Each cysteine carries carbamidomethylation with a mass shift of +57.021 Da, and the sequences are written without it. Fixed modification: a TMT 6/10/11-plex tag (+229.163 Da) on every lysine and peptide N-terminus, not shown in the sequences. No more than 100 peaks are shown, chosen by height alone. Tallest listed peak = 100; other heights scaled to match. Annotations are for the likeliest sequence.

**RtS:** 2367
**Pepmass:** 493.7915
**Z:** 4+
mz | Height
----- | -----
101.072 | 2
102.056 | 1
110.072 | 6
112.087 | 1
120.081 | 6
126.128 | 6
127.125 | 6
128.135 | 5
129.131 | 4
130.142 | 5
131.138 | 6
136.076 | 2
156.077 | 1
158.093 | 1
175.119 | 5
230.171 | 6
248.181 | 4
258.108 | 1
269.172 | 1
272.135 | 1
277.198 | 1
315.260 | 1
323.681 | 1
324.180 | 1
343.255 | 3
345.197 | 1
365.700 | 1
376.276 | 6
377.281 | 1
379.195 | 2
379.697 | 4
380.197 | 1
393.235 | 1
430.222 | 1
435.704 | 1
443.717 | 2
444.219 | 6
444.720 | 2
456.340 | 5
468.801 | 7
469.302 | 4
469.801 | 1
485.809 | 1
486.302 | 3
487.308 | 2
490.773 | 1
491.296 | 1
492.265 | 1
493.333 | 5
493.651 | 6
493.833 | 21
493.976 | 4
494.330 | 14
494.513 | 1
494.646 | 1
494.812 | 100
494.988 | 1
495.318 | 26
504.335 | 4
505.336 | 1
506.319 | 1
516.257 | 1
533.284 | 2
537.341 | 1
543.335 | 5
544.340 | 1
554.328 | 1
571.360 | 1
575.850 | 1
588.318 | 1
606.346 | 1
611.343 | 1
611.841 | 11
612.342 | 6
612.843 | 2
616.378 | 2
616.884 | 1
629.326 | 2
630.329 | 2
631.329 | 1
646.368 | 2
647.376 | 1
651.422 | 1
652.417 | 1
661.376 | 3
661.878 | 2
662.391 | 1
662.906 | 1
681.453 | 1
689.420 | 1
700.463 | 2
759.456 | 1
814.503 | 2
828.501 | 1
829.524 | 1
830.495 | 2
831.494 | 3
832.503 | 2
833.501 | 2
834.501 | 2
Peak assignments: y1 at 376.276, y2 at 504.335, b1 at 393.235, b2 at 506.319, b5 2+ at 554.328, b6 2+ at 611.841, b7 2+ at 661.376, internal-DKD at 588.318, Q immonium at 101.072, E immonium at 102.056, F immonium at 120.081, Y immonium at 136.076, cleaved tag at 230.171, reporter at 126.128, reporter at 127.125, reporter at 128.135, reporter at 129.131, reporter at 130.142, reporter at 131.138, y1 M+1 at 377.281, y2 M+1 at 505.336, b6 2+ M+1 at 612.342, b6 2+ M+2 at 612.843, b7 2+ M+1 at 661.878
Putative peptide: YIEDKDVFQK 0.99
Modified residues: only the fixed ones | Bonds covered: 7 of 9 | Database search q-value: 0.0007 | From protein: Cullin-1 (Cul1, A0A8I5Y0H0) | Location: 455-464 | Taxon: Rattus norvegicus | Precursor neutral mass: 1971.137 Da | Residues whose order the peaks leave open: E3-K5

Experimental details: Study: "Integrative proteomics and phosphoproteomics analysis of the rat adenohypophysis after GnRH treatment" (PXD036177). The sample under study is from Rattus norvegicus. The sample: material: adenohypophysis; multiplexed conditions: negative control and GnRH (gonadorelin) treated. Peptides were generated by digestion with trypsin. The fragmentation method was HCD, and the measurements were made on Q Exactive HF.